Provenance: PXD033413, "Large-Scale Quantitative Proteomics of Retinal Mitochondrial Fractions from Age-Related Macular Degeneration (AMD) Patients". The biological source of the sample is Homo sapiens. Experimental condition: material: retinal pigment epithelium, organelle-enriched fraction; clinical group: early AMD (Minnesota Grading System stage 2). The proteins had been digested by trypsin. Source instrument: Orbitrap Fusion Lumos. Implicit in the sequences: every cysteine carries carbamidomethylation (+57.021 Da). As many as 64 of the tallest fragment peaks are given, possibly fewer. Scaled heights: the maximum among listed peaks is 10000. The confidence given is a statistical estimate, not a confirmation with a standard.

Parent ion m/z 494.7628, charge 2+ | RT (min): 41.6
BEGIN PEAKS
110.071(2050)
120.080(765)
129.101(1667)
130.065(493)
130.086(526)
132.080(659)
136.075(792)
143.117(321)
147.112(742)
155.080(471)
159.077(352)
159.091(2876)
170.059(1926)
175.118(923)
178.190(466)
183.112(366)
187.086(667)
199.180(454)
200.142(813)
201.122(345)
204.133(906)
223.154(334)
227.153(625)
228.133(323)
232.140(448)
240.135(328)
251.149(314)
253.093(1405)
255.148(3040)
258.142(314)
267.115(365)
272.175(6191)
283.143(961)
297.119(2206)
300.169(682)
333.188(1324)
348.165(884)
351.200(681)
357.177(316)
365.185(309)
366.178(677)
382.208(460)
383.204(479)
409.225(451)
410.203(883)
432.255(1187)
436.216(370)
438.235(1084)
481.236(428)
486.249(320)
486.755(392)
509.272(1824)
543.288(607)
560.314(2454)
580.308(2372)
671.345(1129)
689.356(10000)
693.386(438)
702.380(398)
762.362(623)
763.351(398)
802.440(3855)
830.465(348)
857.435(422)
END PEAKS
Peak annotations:
159.077: TG internal
159.091: Imm-W
175.118: y1
183.112: VT-H2O internal
201.122: VT internal
228.133: QV internal
232.140: y2
240.135: VTG-H2O internal
258.142: VTG internal
272.175: a2
300.169: b2
333.188: y3
357.177: EQV internal
432.255: y4
486.249: precursor-NH3^2
543.288: y5-NH3
560.314: y5
671.345: y6-H2O
689.356: y6
802.440: y7
Leading candidate: WIEQVTGR (confidence 0.99)
Chemical formula: C44H69N13O13; Error: -2.8 ppm; Intensity explained: 48%; Bond coverage: 7 of 7; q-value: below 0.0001